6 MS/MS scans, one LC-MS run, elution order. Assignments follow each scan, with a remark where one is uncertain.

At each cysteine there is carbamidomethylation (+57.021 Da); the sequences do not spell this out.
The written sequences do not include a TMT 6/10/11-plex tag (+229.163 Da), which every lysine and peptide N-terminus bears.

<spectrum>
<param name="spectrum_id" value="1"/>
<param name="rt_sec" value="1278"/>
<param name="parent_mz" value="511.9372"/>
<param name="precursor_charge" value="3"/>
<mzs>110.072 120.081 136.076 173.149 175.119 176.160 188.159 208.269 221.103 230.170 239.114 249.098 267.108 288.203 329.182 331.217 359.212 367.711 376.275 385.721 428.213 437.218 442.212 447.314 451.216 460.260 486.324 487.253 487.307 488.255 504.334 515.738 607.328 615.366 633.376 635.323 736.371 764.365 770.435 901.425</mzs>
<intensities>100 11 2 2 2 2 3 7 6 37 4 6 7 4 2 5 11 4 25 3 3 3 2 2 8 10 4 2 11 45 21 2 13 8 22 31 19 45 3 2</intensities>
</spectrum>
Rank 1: EEFEHQ[Deamidated]QK
Confidence in the match: 99%
Fragment assignments: 110.072 (immonium H), 120.081 (immonium F), 230.170 (cleaved tag), 239.114 (int. EH-CO), 249.098 (int. EH-H2O), 267.108 (int. EH), 331.217 (a1), 359.212 (b1), 376.275 (y1), 385.721 (y4++), 442.212 (b5-H2O++), 451.216 (b5++), 460.260 (a2), 486.324 (y2-H2O), 487.307 (y2-NH3), 488.255 (b2), 504.334 (y2), 515.738 (b6++), 607.328 (a3), 615.366 (y3-H2O), 633.376 (y3), 635.323 (b3), 736.371 (a4), 764.365 (b4), 770.435 (y4), 901.425 (b5)

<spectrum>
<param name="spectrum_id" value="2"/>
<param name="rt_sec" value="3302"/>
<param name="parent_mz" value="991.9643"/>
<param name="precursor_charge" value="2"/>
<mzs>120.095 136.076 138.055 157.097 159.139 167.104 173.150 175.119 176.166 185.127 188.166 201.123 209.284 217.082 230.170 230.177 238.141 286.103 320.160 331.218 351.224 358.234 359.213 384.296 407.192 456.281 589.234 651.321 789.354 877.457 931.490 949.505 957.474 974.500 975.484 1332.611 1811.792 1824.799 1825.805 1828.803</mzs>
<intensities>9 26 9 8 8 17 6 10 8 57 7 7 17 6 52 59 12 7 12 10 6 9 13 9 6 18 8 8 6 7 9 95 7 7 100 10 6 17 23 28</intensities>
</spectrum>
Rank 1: none found

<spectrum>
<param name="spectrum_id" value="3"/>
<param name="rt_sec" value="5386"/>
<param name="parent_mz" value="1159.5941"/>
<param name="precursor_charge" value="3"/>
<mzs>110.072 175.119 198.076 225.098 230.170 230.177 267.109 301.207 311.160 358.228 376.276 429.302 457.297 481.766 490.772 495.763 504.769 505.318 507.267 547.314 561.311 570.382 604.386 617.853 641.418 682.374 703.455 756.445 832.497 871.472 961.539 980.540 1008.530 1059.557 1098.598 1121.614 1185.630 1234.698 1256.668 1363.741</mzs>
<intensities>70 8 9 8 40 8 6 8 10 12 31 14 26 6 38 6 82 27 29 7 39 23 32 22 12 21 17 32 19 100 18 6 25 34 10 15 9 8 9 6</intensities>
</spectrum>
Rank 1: AGVLADDHLIEVNGENVEDASHEEVVEK selected as M+1
Confidence in the match: 95%
Fragment assignments: 110.072 (immonium H), 225.098 (int. SH), 230.170 (cleaved tag), 267.109 (int. HE), 301.207 (b1), 358.228 (b2), 376.276 (y1), 429.302 (a3), 457.297 (b3), 495.763 (b8-H2O++), 504.769 (b8++), 505.318 (y2), 561.311 (b9++), 570.382 (b4), 604.386 (y3), 617.853 (b10++), 641.418 (b5), 682.374 (b11++), 703.455 (y4), 756.445 (b6), 832.497 (y5), 871.472 (b7), 961.539 (y6), 980.540 (a8), 1008.530 (b8), 1098.598 (y7), 1121.614 (b9), 1185.630 (y8), 1234.698 (b10), 1256.668 (y9), 1363.741 (b11)

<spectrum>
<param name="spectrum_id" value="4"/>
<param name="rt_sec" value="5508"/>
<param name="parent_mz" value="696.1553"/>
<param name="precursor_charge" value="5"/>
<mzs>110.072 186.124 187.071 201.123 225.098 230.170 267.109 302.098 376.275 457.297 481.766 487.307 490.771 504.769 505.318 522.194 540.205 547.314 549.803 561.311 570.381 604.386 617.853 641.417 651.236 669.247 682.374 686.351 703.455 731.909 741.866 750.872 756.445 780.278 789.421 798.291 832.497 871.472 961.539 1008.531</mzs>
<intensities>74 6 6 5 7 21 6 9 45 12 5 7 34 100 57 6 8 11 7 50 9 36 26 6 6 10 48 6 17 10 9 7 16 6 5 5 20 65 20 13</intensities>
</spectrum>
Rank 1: AGVLADDHLIEVN[Deamidated]GENVEDASHEEVVEK
Confidence in the match: 85%
Fragment assignments: 110.072 (immonium H), 187.071 (int. AD), 225.098 (int. SH), 230.170 (cleaved tag), 267.109 (int. HE), 302.098 (int. ADD), 376.275 (y1), 457.297 (b3), 487.307 (y2-H2O), 504.769 (b8++), 505.318 (y2), 549.803 (y7++), 561.311 (b9++), 570.381 (b4), 604.386 (y3), 617.853 (b10++), 641.417 (b5), 682.374 (b11++), 686.351 (y10++), 703.455 (y4), 731.909 (b12++), 741.866 (y11-H2O++), 750.872 (y11++), 756.445 (b6), 789.421 (b13++), 832.497 (y5), 871.472 (b7), 961.539 (y6), 1008.531 (b8)

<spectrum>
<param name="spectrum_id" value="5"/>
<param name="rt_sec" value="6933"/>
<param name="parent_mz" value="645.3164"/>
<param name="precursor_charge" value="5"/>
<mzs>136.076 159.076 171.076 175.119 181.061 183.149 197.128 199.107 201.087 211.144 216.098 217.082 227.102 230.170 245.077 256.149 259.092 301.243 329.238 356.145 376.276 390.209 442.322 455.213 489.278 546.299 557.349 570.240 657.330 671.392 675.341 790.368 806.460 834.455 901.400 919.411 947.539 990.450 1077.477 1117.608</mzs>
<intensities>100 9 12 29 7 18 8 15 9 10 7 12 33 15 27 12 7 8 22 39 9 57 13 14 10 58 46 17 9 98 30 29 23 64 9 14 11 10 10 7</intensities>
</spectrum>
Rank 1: VLDNYLTSPLPEEVDETSAEDEGVSQR selected as M+1
Confidence in the match: 99%
Fragment assignments: 136.076 (immonium Y), 159.076 (int. SA), 175.119 (y1), 183.149 (int. PL-CO), 199.107 (int. PE-CO), 201.087 (int. AE), 211.144 (int. PL), 216.098 (int. SQ), 217.082 (int. DE-CO), 227.102 (int. PE), 230.170 (cleaved tag), 245.077 (int. DE), 259.092 (int. EE), 301.243 (a1), 329.238 (b1), 356.145 (int. PEE), 390.209 (y3), 442.322 (b2), 455.213 (int. PEEV), 489.278 (y4), 546.299 (y5), 557.349 (b3), 570.240 (int. PEEVD), 657.330 (y6-H2O), 671.392 (b4), 675.341 (y6), 790.368 (y7), 806.460 (a5), 834.455 (b5), 901.400 (y8-H2O), 919.411 (y8), 947.539 (b6), 990.450 (y9), 1077.477 (y10), 1117.608 (b8-H2O)

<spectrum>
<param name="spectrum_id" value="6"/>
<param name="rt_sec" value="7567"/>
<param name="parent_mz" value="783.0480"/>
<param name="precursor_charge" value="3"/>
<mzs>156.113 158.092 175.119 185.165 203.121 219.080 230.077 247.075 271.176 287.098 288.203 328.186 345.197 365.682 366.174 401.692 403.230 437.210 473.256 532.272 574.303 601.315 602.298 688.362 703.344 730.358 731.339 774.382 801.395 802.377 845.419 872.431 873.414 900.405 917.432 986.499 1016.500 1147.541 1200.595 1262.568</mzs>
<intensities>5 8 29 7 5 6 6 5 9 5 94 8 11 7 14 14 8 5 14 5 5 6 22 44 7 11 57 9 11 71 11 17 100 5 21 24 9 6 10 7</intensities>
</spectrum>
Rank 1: DQQ[Deamidated]EAALVDMVNDGVEDLR
Confidence in the match: 95%
Fragment assignments: 158.092 (y1-NH3), 175.119 (y1), 219.080 (int. DM-CO), 230.077 (int. ND), 247.075 (int. DM), 271.176 (y2-NH3), 287.098 (int. NDG), 288.203 (y2), 328.186 (int. LVD), 345.197 (b1), 403.230 (y3), 473.256 (b2), 532.272 (y4), 574.303 (a3), 602.298 (b3), 688.362 (y6), 703.344 (a4), 731.339 (b4), 774.382 (a5), 802.377 (b5), 845.419 (a6), 873.414 (b6), 900.405 (y8-NH3), 917.432 (y8), 986.499 (b7), 1016.500 (y9), 1147.541 (y10), 1200.595 (b9), 1262.568 (y11)

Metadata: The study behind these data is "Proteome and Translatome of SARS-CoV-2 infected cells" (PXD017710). The sample material stems from Homo sapiens. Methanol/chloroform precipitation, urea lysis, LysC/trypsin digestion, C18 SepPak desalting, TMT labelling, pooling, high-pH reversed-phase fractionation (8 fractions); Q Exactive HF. Sample conditions: run type: fraction series; material: cells; fraction: 1. The proteins were cleaved with trypsin. Instrument and fragmentation method: Q Exactive HF, HCD.